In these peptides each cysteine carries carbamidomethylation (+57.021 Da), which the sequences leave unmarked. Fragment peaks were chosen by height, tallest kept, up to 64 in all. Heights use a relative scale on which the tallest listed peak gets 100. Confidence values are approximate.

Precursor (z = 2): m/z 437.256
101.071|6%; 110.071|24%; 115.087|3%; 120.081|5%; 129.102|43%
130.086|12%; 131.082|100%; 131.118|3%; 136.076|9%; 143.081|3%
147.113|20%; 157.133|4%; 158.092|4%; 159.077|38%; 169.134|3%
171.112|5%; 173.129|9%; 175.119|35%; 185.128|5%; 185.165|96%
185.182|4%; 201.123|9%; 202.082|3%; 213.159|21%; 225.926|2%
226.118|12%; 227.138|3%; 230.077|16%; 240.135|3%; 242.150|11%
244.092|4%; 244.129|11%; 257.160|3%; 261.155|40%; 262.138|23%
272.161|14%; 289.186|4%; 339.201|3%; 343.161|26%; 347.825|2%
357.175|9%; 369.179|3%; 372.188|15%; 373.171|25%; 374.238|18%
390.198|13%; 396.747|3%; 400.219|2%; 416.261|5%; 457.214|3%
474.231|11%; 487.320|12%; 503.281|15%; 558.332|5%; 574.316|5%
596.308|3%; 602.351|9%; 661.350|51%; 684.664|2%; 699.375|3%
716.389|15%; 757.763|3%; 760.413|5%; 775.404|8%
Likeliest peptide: LVSALQDK
ID confidence: 99%
Source protein: Alanine--tRNA ligase (ALA1, Q7SHP9)
Neutral mass: 872.497 Da
Stretches of unproven order: none
Labelled peaks:
101.071|6% "imm Q"; 110.071|24% "?"; 115.087|3% "?"; 120.081|5% "?"; 129.102|43% "y1-H2O"
130.086|12% "y1-NH3"; 131.082|100% "?"; 131.118|3% "?"; 136.076|9% "?"; 143.081|3% "?"
147.113|20% "y1"; 157.133|4% "?"; 158.092|4% "?"; 159.077|38% "?"; 169.134|3% "?"
171.112|5% "?"; 173.129|9% "?"; 175.119|35% "?"; 185.128|5% "?"; 185.165|96% "a2"
185.182|4% "?"; 201.123|9% "?"; 202.082|3% "?"; 213.159|21% "b2"; 225.926|2% "?"
226.118|12% "?"; 227.138|3% "?"; 230.077|16% "?"; 240.135|3% "?"; 242.150|11% "?"
244.092|4% "?"; 244.129|11% "y2-H2O"; 257.160|3% "?"; 261.155|40% "?"; 262.138|23% "y2"
272.161|14% "int. SAL"; 289.186|4% "?"; 339.201|3% "?"; 343.161|26% "?"; 347.825|2% "?"
357.175|9% "int. LQD"; 369.179|3% "?"; 372.188|15% "y3-H2O"; 373.171|25% "y3-NH3"; 374.238|18% "?"
390.198|13% "y3"; 396.747|3% "?"; 400.219|2% "int. SALQ"; 416.261|5% "?"; 457.214|3% "?"
474.231|11% "?"; 487.320|12% "?"; 503.281|15% "y4"; 558.332|5% "?"; 574.316|5% "y5"
596.308|3% "?"; 602.351|9% "?"; 661.350|51% "y6"; 684.664|2% "?"; 699.375|3% "?"
716.389|15% "?"; 757.763|3% "?"; 760.413|5% "y7"; 775.404|8% "?"

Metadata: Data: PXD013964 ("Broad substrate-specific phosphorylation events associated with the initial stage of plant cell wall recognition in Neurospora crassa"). Sample from Neurospora crassa. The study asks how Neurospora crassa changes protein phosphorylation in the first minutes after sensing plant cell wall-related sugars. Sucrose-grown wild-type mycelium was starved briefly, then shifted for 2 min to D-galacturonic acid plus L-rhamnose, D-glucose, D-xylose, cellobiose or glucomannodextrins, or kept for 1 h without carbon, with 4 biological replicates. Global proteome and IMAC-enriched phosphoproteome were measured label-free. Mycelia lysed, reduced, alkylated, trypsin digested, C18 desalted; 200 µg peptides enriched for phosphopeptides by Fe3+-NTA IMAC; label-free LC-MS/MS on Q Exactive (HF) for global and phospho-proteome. Conditions of this sample: strain: FGSC 2489; genotype: wild type; medium: Vogel's salts, pre-grown on 2% sucrose; treatment: glucomannodextrins; dose: 2 mM; time: 2 minute. The proteins had been digested by trypsin.